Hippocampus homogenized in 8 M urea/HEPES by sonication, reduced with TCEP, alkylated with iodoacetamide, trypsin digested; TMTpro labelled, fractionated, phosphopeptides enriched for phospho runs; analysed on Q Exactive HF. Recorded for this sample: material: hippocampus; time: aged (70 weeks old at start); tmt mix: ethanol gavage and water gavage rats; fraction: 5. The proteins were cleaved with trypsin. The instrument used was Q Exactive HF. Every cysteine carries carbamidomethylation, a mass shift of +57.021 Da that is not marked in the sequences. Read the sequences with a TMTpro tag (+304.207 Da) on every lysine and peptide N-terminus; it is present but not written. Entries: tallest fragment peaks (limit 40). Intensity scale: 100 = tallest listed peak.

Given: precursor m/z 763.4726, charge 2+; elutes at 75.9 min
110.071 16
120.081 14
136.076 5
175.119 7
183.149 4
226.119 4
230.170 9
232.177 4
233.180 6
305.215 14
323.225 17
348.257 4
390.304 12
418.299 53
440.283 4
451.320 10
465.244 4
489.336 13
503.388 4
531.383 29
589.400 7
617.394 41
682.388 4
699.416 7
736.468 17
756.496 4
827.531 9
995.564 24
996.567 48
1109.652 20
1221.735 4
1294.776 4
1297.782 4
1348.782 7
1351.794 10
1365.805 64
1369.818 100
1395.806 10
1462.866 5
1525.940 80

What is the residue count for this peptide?
11 residues long.

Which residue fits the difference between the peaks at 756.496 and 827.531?
The gap amounts to 71.035; the matching residue is alanine (A) at residue mass 71.037.

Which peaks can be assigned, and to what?
175.119 -> y1 | 305.215 -> tag ion | 390.304 -> a1 | 418.299 -> b1 | 503.388 -> a2 | 531.383 -> b2 | 682.388 -> y6-NH3 | 699.416 -> y6 | 756.496 -> b4 | 827.531 -> b5 | 995.564 -> y9 | 1525.940 -> precursor

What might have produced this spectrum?
LIPQAPISINR
Assignment confidence: 99%

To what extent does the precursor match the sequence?
The error is -0.4 ppm relative to the theoretical m/z of 763.4729.